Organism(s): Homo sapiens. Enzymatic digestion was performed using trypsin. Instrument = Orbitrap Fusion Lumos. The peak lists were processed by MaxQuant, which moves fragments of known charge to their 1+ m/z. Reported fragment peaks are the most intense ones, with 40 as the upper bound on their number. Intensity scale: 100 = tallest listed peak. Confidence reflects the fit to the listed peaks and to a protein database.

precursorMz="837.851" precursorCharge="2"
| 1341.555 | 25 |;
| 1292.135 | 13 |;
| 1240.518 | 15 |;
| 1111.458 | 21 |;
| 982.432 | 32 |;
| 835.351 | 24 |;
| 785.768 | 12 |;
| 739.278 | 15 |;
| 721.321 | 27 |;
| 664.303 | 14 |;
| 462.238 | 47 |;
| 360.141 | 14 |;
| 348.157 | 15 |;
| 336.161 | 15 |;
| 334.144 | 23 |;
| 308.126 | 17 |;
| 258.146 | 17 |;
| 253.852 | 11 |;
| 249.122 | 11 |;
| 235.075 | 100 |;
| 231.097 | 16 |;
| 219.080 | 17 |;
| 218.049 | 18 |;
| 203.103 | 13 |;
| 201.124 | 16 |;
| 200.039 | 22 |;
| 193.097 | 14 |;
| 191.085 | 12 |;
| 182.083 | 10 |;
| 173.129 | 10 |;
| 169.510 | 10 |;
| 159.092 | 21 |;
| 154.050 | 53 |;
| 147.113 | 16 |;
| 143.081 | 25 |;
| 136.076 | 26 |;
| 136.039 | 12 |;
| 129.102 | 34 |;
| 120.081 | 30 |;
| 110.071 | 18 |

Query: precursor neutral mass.
1673.687 Da, which is the difference m/z − 1.00728 multiplied by 2.

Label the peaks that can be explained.
147.11: y1
462.24: y3
664.30: y5
721.32: y6
835.35: y7
982.43: y8
1111.46: y9
1240.52: y10
1341.56: y11
235.08: b2
334.14: b3
129.10: y1-H2O
258.15: y2-H2O
173.13: int. VT-CO
201.12: int. VT
203.10: int. TE-CO
231.10: int. TE
348.16: int. M[+15.9949]VT
360.14: int. TEE
120.08: imm F
159.09: imm W

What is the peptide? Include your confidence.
{"SM[+15.9949]VTEEFNGSDWEK": "confident"}

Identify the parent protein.
Centromere protein V (CENPV, Q7Z7K6), residues 248 to 261.

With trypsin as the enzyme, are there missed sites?
No site was missed.